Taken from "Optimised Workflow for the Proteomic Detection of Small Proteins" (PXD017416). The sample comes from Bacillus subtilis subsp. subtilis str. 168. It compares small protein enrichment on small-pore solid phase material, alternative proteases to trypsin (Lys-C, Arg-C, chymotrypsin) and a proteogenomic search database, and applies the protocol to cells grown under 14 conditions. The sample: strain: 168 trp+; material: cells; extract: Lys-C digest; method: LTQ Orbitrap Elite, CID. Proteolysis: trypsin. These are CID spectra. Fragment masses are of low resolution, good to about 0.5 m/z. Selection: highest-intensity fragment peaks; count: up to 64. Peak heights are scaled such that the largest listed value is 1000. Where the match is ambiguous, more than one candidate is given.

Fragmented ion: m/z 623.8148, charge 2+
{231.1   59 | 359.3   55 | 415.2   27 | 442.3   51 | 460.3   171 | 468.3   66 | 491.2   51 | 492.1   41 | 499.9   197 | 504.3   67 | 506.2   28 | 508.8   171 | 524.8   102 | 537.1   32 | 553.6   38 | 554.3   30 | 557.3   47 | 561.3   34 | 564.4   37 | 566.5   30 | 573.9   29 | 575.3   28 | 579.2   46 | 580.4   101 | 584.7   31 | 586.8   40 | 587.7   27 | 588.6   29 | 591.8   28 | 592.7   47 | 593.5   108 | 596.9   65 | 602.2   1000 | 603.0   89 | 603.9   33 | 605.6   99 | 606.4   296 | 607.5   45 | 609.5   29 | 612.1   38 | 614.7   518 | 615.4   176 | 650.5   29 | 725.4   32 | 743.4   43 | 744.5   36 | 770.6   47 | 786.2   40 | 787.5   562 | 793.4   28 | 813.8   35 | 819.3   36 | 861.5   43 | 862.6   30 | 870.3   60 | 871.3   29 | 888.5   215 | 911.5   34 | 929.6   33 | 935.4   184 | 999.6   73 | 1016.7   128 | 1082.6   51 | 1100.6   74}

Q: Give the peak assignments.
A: y3 (504.3) | y5 (787.5) | y6 (888.5) | y7 (1016.7) | y7++ (508.8) | b2 (231.1) | b3 (359.3) | b4 (460.3) | b5 (557.3) | b6 (743.4) | b7 (929.6) | b8 (1100.6) | y7-NH3 (999.6) | y7-H2O++ (499.9) | b4-H2O (442.3) | b6-H2O (725.4) | b7-H2O (911.5) | b8-H2O (1082.6) | precursor-H2O++ (614.7)

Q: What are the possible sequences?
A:
1. TEQTPWWK(carb)K - very likely, 90%

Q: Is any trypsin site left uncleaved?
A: Count: 0.

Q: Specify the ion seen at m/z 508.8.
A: At m/z 508.8 the ion is y7++, which denotes the last 7 residues (QTPWWKK), charge 2+.